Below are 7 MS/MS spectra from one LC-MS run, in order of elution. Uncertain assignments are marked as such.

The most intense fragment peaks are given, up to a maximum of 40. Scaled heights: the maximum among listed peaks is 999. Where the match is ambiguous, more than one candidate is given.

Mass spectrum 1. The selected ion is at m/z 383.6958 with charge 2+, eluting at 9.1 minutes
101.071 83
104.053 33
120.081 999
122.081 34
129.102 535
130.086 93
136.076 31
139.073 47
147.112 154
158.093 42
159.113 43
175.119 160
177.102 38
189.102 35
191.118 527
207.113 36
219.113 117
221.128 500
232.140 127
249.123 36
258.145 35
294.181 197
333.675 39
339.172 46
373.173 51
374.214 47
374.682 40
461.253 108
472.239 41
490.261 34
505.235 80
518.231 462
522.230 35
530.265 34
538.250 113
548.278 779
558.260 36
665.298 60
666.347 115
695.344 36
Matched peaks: 120.08 [immonium F] | 548.28 [y5] | 191.12 [a2] | 175.12 [y1] | 219.11 [b2] | 101.07 [immonium Q] | 374.21 [y3] | 339.17 [y6-18(2+)] | 158.09 [y1-17] | 695.34 [y6] | 530.27 [y5-18]
Putative IDs:
#1 AFSSAQR [80%]
Measured neutral mass: 765.377 Da

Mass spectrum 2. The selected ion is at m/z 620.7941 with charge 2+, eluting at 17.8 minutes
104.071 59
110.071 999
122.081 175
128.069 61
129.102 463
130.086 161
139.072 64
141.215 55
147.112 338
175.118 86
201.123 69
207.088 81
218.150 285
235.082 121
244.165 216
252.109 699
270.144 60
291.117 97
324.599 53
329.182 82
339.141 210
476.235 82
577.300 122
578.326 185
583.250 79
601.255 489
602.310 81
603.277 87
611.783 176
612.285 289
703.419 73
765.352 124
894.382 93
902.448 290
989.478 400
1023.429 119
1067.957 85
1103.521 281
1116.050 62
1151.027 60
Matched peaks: no assignments
Putative IDs: not identified
Measured neutral mass: 1239.574 Da

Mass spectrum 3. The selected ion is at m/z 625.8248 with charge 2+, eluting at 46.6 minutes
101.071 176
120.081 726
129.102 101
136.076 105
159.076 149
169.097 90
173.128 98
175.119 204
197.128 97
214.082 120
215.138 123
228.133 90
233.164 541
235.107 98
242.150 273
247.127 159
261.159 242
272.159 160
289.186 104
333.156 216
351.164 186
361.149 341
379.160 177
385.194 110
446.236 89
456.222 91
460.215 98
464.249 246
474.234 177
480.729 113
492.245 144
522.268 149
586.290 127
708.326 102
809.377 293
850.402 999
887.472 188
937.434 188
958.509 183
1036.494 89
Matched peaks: 809.38 [y7] | 175.12 [y1] | 937.43 [y8] | 101.07 [immonium Q] | 522.27 [y4] | 215.14 [b2] | 136.08 [immonium Y] | 708.33 [y6] | 460.22 [y8-18(2+)] | 197.13 [b2-18] | 1036.49 [y9]
Putative IDs:
#1 LTVQTADSPYR [95%]
Protein match: Mitochondrial adenine nucleotide transporter ADNT1 (AXG93_4009s1150, A0A176W406) | Species: Marchantia polymorpha | Measured neutral mass: 1249.635 Da | Residues the ladder does not order: L1-T2, A6-D7, S8-Y10

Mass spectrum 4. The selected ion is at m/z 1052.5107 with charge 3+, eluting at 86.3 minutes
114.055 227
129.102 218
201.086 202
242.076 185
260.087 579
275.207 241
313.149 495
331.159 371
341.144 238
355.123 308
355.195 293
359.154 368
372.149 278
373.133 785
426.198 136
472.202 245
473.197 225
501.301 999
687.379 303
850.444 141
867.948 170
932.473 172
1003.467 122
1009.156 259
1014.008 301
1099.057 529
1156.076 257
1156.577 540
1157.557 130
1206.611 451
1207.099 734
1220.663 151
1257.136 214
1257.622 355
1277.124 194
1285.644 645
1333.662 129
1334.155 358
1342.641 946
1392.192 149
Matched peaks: no assignments
Putative IDs: unknown
Measured neutral mass: 3154.510 Da

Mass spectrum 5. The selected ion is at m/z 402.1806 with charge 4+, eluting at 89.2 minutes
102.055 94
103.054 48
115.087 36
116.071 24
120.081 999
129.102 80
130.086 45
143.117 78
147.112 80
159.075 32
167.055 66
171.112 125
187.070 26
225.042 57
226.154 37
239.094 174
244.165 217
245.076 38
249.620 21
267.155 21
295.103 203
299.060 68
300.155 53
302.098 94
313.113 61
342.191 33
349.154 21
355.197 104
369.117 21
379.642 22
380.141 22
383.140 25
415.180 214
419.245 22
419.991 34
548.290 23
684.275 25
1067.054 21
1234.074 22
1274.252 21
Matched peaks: no assignments
Putative IDs: none found
Measured neutral mass: 1604.693 Da

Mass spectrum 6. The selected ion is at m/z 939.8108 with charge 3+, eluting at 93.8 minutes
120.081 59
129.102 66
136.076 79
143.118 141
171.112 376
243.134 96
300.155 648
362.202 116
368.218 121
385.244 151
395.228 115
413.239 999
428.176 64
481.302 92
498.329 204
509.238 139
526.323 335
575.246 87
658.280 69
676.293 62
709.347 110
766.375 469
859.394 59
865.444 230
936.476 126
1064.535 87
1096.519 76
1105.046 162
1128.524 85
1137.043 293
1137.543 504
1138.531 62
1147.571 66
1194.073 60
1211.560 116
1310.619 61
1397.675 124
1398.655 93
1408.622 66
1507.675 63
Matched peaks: no assignments
Putative IDs: unknown
Measured neutral mass: 2816.411 Da

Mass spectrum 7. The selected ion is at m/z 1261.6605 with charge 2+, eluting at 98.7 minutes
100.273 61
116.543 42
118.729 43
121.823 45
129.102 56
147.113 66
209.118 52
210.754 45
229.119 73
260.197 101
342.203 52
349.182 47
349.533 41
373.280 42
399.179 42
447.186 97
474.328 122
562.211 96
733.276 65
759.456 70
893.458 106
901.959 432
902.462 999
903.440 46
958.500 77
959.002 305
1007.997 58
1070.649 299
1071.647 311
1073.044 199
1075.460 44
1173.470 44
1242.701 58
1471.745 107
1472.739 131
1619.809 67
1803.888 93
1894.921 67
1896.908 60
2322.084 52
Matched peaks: no assignments
Putative IDs: unknown
Measured neutral mass: 2521.306 Da

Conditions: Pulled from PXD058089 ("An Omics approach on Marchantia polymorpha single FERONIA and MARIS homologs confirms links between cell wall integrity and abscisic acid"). The sample derives from Marchantia polymorpha. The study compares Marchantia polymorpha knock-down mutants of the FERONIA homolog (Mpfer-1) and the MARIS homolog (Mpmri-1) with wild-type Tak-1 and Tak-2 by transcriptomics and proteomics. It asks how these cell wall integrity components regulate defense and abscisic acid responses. Conditions of this sample: run type: fraction series; material: thallus with rhizoids; pooled conditions: Tak-1, Tak-2, Mpfer-1, Mpmri-1; extract: strong cation exchange fractionation; fraction: SCX fraction 6. For digestion, trypsin was used. Recorded with HCD fragmentation (instrument: Q Exactive Plus).